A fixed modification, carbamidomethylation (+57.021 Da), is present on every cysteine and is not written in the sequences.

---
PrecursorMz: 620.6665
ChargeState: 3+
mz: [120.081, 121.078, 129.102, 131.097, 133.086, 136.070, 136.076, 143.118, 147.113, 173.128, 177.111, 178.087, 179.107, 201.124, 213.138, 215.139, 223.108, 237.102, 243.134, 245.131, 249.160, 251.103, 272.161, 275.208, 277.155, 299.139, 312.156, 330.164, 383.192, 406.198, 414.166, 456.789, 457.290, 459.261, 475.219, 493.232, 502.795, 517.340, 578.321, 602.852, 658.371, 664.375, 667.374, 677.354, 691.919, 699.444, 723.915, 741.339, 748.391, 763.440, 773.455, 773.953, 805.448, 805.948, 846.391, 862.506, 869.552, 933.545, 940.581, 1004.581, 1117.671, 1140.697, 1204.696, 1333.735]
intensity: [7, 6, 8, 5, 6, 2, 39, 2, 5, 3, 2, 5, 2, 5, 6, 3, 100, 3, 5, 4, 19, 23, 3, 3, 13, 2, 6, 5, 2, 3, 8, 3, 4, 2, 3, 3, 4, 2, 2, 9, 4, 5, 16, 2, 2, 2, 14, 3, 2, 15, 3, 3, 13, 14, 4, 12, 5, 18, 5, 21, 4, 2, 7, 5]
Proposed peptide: SYYLESLAAVVM(+15.99)ELKK - confident
Mods: oxidation on M12
Calculated mass: 1858.9750 Da
Precursor mass error: +1.4 ppm
Intensity explained: 85%
Cleavages seen: 13 of 15
Neutral mass: 1858.978 Da
Peak assignments:
147.113 y1
275.208 y2
517.340 y4
664.375 y5
763.440 y6
862.506 y7
933.545 y8
1004.581 y9
502.795 y9++
1117.671 y10
1204.696 y11
602.852 y11++
1333.735 y12
667.374 y12++
723.915 y13++
805.448 y14++
251.103 b2
414.166 b3
129.102 y1-H2O
699.444 y6-CH4SO
869.552 y8-CH4SO
940.581 y9-CH4SO
1140.697 y11-CH4SO
658.371 y12-H2O++
691.919 y13-CH4SO++
773.455 y14-CH4SO++
223.108 a2
173.128 internal SL-CO
201.124 internal SL
215.139 internal LE-CO
243.134 internal LE
249.160 internal YL-CO
272.161 internal SLA
277.155 internal YL
312.156 internal LES-H2O
330.164 internal LES
406.198 internal YLE
475.219 internal VVM(+15.99)E
493.232 internal YLES
136.076 immonium Y
773.953 y14-CH4SO++ isotope
805.948 y14++ isotope

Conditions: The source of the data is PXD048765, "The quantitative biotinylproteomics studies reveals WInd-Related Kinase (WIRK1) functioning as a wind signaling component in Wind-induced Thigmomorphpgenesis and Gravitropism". Material from Arabidopsis thaliana was analysed. Sample conditions: material: aerial parts; treatment: wind 4 m/s for 5 min; genotype: MKK1-TurboID transgenic. Spectra from Orbitrap Fusion Lumos.